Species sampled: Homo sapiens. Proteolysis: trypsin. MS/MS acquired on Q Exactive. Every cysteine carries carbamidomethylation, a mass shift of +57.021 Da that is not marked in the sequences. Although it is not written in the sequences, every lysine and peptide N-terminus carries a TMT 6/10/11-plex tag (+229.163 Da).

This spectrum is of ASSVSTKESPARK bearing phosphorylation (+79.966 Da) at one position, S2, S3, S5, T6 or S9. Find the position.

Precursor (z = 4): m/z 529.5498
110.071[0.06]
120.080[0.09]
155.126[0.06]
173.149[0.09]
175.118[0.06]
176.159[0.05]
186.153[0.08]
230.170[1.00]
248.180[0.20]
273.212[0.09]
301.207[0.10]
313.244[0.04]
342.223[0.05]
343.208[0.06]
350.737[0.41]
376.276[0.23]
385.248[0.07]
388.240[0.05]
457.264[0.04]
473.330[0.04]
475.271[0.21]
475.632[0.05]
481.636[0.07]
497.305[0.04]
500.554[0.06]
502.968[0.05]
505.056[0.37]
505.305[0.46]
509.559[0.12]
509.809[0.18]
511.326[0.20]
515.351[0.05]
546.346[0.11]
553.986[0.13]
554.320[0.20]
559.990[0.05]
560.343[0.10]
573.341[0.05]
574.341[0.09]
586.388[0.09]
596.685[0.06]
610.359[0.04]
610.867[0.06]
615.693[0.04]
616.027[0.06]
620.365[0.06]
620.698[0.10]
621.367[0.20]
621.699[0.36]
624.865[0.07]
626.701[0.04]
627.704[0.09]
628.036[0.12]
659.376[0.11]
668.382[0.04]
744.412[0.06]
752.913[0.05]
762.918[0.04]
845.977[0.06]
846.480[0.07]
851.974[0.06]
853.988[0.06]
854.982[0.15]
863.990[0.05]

Modification site S9, peptide ASSVSTKES(ph)PARK. There is a fit between b7^2 at 560.343 and b8^2 at 624.865 and S9, and none between b7^2 at 560.343 and b8^2 at 624.865 and T6. The fragment evidence, b7^2 at 560.343 and b8^2 at 624.865, agrees with S9 but not with S5. S9 accounts for b3 at 475.271, b7^2 at 560.343 and b4 at 574.341, which S3 cannot do.

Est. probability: 99%
Annotation:
230.170	intact tag
273.212	a1
301.207	b1
342.223	y4-NH3^2
350.737	y4^2
376.276	y1
385.248	y5-H3PO4^2
388.240	b2
457.264	b3-H2O
475.271	b3
505.056	prec-H3PO4^4
505.305	prec-H3PO4^4 isotope
515.351	y2-NH3
546.346	a4
560.343	b7^2
574.341	b4
586.388	y3-NH3
624.865	b8^2
659.376	b9-H3PO4^2
668.382	y7-H2O^2
744.412	b6-H2O
762.918	y9-NH3^2